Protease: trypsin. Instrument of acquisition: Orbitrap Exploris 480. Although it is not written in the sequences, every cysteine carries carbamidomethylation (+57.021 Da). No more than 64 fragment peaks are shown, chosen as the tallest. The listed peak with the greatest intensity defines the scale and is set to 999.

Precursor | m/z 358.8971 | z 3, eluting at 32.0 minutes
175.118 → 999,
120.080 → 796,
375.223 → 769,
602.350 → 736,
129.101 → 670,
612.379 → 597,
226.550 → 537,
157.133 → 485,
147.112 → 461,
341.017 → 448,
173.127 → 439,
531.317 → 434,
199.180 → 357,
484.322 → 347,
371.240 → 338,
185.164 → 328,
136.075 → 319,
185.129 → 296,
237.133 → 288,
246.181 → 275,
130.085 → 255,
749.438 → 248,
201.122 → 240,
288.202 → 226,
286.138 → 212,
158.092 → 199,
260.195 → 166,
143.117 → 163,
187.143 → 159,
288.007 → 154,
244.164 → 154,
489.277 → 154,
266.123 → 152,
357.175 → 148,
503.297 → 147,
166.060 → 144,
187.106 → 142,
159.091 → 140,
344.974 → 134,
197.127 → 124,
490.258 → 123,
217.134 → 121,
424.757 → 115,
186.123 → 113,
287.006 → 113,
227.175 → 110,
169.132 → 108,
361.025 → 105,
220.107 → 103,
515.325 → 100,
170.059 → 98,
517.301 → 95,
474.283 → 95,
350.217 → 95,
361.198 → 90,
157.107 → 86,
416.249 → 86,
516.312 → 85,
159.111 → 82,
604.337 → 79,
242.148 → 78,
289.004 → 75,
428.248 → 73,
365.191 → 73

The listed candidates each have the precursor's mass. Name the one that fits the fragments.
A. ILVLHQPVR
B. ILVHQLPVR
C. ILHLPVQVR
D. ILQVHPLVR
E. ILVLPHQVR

B

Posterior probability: 99%
Interpreted peaks: y1-H2O at 157.11, y1-NH3 at 158.09, y1 at 175.12, y3++ at 186.12, a2 at 199.18, b2 at 227.18, internal LVH at 350.22, internal VHQ at 365.19, y3 at 371.24, y6++ at 375.22, y7++ at 424.76, y4 at 484.32, y5 at 612.38, y6 at 749.44